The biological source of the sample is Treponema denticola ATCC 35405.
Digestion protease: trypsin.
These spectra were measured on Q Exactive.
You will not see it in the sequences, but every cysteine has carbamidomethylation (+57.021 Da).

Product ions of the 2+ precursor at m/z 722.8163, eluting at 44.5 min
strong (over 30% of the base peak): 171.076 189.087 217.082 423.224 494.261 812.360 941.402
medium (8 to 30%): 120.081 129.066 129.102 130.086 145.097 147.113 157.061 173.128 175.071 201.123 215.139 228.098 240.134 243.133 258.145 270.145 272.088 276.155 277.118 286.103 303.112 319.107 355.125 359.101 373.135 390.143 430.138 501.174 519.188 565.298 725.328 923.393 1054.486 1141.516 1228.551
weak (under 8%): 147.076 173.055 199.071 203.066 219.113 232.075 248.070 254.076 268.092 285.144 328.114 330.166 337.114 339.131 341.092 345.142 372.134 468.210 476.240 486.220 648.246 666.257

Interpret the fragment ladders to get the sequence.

Given a precursor m/z of 722.8163 and a charge of 2+, the neutral mass equals 1443.618 Da.

y ladder from the C-terminus, baseline water + proton = 19.018:
y1 147.113: +128.095 = K
y2 276.155: +129.042 = E
y3 423.224: +147.069 = F
y4 494.261: +71.037 = A
y5 565.298: +71.037 = A
y6 725.328: +160.030 = C(+57.02)
y7 812.360: +87.032 = S
y8 941.402: +129.042 = E
y9 1054.486: +113.084 = L/I
y10 1141.516: +87.030 = S
y11 1228.551: +87.035 = S
Going from the last y ion to the whole peptide (MH+): 216.07 = a mass that would fit D + T, or E + S

Partial sequence: [216.07 Da]SSLESCAAFEK. Each L may be isoleucine.

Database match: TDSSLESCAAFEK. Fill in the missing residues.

Gap 216.07 -> TD (216.075)
Calculated mass 1443.619 Da; observed 1443.618 Da.

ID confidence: 99%
Assigned peaks: 147.113 y1 +K, 276.155 y2 +E, 423.224 y3 +F, 494.261 y4 +A, 565.298 y5 +A, 725.328 y6 +C, 812.360 y7 +S, 941.402 y8 +E, 1054.486 y9 +L, 1141.516 y10 +S, 1228.551 y11 +S, 217.082 b2 +TD, 129.102 y1-H2O, 130.086 y1-NH3, 258.145 y2-H2O, 923.393 y8-H2O, 199.071 b2-H2O, 286.103 b3-H2O, 373.135 b4-H2O, 486.220 b5-H2O, 189.087 a2, 147.076 internal SS-CO, 157.061 internal SS-H2O, 173.128 internal SL-CO, 175.071 internal SS, 201.123 internal SL, 203.066 internal DS, 215.139 internal LE-CO, 219.113 internal AF, 232.075 internal CA, 243.133 internal LE, 248.070 internal SC, 277.118 internal FE, 303.112 internal CAA, 319.107 internal SCA, 330.166 internal SLE, 390.143 internal SCAA, 120.081 immonium F